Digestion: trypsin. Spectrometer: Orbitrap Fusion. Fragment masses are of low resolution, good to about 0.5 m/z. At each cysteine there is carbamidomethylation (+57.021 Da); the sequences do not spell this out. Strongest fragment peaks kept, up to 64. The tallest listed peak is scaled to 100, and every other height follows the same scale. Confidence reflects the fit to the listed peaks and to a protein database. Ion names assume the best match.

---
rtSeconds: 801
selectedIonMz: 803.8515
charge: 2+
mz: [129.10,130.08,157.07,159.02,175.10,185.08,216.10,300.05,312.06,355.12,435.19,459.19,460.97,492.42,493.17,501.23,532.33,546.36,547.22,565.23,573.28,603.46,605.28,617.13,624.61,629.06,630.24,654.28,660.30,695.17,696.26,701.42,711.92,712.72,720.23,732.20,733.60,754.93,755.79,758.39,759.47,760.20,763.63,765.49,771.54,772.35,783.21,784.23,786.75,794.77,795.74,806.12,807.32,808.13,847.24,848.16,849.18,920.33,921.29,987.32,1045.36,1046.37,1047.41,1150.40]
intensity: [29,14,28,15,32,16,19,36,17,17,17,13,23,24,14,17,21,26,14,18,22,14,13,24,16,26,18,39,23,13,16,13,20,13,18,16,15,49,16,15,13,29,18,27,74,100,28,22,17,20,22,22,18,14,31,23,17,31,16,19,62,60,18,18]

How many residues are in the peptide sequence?
Residue count: 13.

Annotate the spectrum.
a2 or y1-H2O at 157.07, y1 at 175.10, b2 at 185.08, b3 at 300.05, y2 at 312.06, a4 at 435.19, y3 at 459.19, b5-H2O at 605.28, y5 at 629.06, y10²⁺ at 654.28, y11²⁺ at 711.92, y6 or b6 at 760.20, parent-H2O²⁺ at 794.77, y7 or b7 at 847.24

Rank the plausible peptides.
ALDYCHSMGIM(ox)HR, 95%

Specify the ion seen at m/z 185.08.
m/z 185.08 represents b2, namely the first 2 residues (AL), charge 1+.

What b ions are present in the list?
b2 and b3.